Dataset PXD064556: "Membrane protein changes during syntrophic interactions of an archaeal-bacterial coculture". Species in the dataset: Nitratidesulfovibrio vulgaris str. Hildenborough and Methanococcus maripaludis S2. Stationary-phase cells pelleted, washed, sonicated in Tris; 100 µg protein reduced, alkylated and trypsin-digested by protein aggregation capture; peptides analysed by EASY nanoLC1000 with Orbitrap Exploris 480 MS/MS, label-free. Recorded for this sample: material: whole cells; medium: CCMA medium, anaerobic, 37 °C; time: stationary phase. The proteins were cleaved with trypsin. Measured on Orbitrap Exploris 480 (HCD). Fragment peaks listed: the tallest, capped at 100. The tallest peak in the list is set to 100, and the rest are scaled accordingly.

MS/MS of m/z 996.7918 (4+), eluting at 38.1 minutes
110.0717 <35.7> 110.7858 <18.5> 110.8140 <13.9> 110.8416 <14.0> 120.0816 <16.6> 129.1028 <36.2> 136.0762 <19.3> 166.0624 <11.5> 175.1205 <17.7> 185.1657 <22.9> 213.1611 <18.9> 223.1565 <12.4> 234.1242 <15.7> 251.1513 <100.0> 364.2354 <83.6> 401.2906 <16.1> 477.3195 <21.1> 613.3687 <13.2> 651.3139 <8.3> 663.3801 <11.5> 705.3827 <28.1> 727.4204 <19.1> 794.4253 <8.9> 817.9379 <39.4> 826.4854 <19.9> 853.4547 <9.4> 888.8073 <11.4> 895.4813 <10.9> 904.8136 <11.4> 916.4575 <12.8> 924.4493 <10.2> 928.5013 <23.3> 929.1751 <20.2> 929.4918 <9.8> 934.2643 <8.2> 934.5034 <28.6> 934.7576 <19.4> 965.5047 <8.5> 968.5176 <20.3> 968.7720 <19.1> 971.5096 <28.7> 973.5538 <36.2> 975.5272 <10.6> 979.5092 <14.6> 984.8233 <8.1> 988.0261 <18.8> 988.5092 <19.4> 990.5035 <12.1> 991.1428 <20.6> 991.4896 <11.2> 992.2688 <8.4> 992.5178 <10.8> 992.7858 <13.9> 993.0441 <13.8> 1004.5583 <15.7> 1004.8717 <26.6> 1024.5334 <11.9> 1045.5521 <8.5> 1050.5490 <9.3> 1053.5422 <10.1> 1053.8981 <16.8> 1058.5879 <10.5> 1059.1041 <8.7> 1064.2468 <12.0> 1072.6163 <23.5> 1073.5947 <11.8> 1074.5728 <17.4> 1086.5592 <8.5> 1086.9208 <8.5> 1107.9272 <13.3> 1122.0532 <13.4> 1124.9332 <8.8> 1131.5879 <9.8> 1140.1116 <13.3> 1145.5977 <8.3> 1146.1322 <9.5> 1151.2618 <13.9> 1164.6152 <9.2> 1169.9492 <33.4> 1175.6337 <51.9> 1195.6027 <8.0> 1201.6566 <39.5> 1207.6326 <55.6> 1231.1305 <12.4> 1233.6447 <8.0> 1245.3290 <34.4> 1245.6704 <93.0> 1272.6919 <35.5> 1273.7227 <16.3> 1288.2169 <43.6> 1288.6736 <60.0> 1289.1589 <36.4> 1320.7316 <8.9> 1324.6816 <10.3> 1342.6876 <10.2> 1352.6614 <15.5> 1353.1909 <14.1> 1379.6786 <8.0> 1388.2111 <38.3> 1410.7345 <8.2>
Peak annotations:
- y1 +R, 175.1205
- y3 +II, 401.2906
- y5 +PD, 613.3687
- y6 +N, 727.4204
- y7 +V, 826.4854
- y8 +F, 973.5538
- y9 +V, 1072.6163
- y10 +E, 1201.6566
- y11 +A, 1272.6919
- y12^2+ +H, 705.3827
- y14^2+ +PQ, 817.9379
- y15^2+ +A, 853.4547
- y24^3+, 888.8073
- y29^3+, 1064.2468
- y30^3+ +M, 1107.9272
- y32^3+ +GE, 1169.9492
- y33^3+ +L, 1207.6326
- y34^3+ +I, 1245.3290
- y35^4+ +H, 968.5176
- b2 +LH, 251.1513
- b3 +I, 364.2354
- b4 +L, 477.3195
- b6 +GE, 663.3801
- b7 +M, 794.4253
- b12, 1320.7316
- b20^2+, 1058.5879
- b21^2+ +Y, 1140.1116
- b22^2+ +A, 1175.6337
- b25^3+ +PQH, 904.8136
- b26^3+ +A, 928.5013
- b27^3+ +E, 971.5096
- b29^3+ +VF, 1053.5422
- b30^3+ +V, 1086.5592
- y23-17^2+, 1288.6736
- y25-18^2+, 1388.2111
- b21-17^2+, 1131.5879
- a2, 223.1565
- prec-18^4+, 992.2688
- prec-17^4+, 992.5178
- int(VL-28), 185.1657
- int(VL), 213.1611
- H immonium, 110.0717
- F immonium, 120.0816
- Y immonium, 136.0762
- y35^4+ isotope, 968.7720
- y34^3+ isotope, 1245.6704
Leading candidate: LHILGEMGKVLEAPRAELSAYAPQHAEVFVNPDIIR (0.99)
Modified residues: none
Molecular formula: C180H287N49O51S
Monoisotopic mass: 3983.1091 Da
Precursor mass error: +7.3 ppm
Cleavages seen: 20 of 35
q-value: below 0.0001
Source protein: Polyribonucleotide nucleotidyltransferase (pnp, Q72ER6)
Protein positions: 537-572
Species: Nitratidesulfovibrio vulgaris
Neutral mass: 3983.138 Da
Residues the ladder does not order: G5-E6, G8-E12, A13-A20, P23-Q24, P32-D33